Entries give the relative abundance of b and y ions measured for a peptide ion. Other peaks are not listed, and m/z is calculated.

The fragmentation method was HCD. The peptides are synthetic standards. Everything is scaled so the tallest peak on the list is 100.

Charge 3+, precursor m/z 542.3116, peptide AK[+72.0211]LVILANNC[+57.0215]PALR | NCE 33
175.12;20 "y1"
228.65;9 "y4++"
272.16;36 "b2"
288.20;8 "y2"
299.20;1 "b5++"
355.74;1 "b6++"
359.24;11 "y3"
385.24;47 "b3"
456.29;100 "y4"
484.31;43 "b4"
505.31;1 "b9++"
597.40;33 "b5"
710.48;10 "b6"
781.52;3 "b7"
895.56;1 "b8"

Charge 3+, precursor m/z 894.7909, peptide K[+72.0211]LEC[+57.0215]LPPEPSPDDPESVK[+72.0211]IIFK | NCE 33
147.11;89 "y1"
204.14;39 "y3++"
294.18;77 "y2"
314.21;68 "b2"
407.27;33 "y3"
443.25;40 "b3"
720.47;47 "y5"
730.39;69 "y12++"
906.57;40 "y7"
1132.66;100 "y9"
1136.57;56 "b9"
1362.72;45 "y11"
1459.77;36 "y12"

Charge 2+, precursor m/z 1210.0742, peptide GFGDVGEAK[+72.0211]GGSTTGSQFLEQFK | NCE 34
147.11;22 "y1"
205.10;57 "b2"
262.12;13 "b3"
294.18;56 "y2"
377.15;74 "b4"
422.24;42 "y3"
476.21;31 "b5"
551.28;42 "y4"
664.37;47 "y5"
811.43;41 "y6"
939.49;20 "y7"
1026.53;19 "y8"
1083.55;44 "y9"
1184.59;19 "y10"
1235.55;16 "b13"
1285.64;25 "y11"
1372.67;22 "y12"
1429.70;50 "y13"
1486.72;100 "y14"
1686.83;36 "y15"
1757.87;18 "y16"

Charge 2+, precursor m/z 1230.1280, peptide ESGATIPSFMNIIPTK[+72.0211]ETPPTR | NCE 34
175.12;15 "y1"
274.10;6 "b3"
345.14;5 "b4"
446.19;10 "b5"
470.27;18 "y4"
571.32;16 "y5"
1098.58;100 "y9"
1211.66;31 "y10"
1324.75;8 "y11"
1438.79;10 "y12"
1569.83;17 "y13"
1900.98;53 "y16"

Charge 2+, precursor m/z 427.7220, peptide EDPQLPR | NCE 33
175.12;36 "y1"
245.08;10 "b2"
257.16;3 "y4++"
272.17;69 "y2"
305.69;90 "y5++"
342.13;1 "b3"
363.20;2 "y6++"
385.26;71 "y3"
513.31;82 "y4"
583.27;1 "b5"
610.37;100 "y5"
725.39;1 "y6"